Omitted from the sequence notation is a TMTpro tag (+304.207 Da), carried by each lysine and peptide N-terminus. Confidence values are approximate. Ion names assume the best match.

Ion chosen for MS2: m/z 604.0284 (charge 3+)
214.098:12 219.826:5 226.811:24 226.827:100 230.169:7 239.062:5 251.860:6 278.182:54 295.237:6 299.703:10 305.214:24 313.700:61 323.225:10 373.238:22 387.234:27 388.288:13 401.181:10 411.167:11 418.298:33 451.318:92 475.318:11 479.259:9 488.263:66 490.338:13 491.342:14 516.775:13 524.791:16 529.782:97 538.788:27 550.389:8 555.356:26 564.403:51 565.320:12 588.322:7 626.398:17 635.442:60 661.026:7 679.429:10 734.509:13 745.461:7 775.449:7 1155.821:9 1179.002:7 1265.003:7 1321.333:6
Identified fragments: 451.32 y1, 564.40 y2, 635.44 y3, 734.51 y4, 418.30 b1, 555.36 b2, 278.18 b2++, 626.40 b3, 313.70 b3++, 387.23 b4++, 488.26 b6++, 538.79 b7++, 588.32 b8++, 479.26 b6-H2O++, 529.78 b7-H2O++, 305.21 intact tag
ID: IHAFSDTVALK
How sure: 99%
Alternatives: none
Chemical formula: C71[13C]14H138N16[15N]4O22
Calculated monoisotopic mass: 1809.0646 Da
Error: -0.7 ppm
Share of listed intensity explained: 63%
Source protein: Diaminopimelate epimerase (dapF, Q6MRN0)
Species: Bdellovibrio bacteriovorus
Precursor neutral mass: 1809.063 Da

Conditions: The material is from Bdellovibrio bacteriovorus HD100. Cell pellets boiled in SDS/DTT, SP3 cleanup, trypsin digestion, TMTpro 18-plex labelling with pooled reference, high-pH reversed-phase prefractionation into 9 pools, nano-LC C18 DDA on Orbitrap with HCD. The sample: strain: HD100 and K-12 MG1655; material: cell pellet; genotype: wild type; medium: Ca/HEPES buffer. Digestion enzyme: trypsin. Mass spectrometer used: Orbitrap Fusion Lumos.